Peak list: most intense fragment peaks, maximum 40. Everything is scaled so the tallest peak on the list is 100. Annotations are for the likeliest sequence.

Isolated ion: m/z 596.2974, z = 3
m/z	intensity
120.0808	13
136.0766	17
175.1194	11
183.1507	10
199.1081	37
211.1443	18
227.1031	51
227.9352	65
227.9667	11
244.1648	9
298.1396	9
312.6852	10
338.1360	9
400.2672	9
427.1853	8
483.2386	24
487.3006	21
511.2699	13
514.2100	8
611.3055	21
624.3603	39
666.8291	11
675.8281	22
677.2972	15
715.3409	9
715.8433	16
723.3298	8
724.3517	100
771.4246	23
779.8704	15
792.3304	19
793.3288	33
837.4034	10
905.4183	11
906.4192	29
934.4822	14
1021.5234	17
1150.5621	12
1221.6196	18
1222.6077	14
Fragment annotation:
* 244.16 = y2 +PK
* 400.27 = y3 +R
* 487.30 = y4 +S
* 624.36 = y5 +H
* 312.69 = y5++
* 771.42 = y6 +F
* 934.48 = y7 +Y
* 1021.52 = y8 +S
* 511.27 = y8++
* 1150.56 = y9 +E
* 1221.62 = y10 +A
* 611.31 = y10++
* 675.83 = y11++ +E
* 724.35 = y12++ +P
* 483.24 = y12+++
* 837.40 = y14++ +PE
* 211.14 = b2 +LP
* 666.83 = y11-H2O++
* 715.34 = y12-H2O++
* 715.84 = y12-NH3++
* 779.87 = y13-H2O++
* 183.15 = a2
* 199.11 = internal PE-CO
* 227.10 = internal PE
* 298.14 = internal PEA
* 427.19 = internal EPEA
* 120.08 = imm. F
* 136.08 = imm. Y
Leading candidate: LPEPEAESYFHSRPK (very strong)
Monoisotopic mass: 1785.8686 Da
Error: +1.0 ppm
Share of listed intensity explained: 71%
Cleavages seen: 13 of 14
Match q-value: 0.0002
Order taken from the database: P14-K15

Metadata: The study covers Mus musculus and Heterocephalus glaber. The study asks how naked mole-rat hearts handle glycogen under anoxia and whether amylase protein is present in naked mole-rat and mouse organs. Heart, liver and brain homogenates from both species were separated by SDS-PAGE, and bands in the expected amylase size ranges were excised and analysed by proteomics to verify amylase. Sample conditions: extract: in-gel tryptic digest. Peptides were generated by digestion with trypsin. Instrument used: Orbitrap Exploris 480. Fragmentation used: HCD.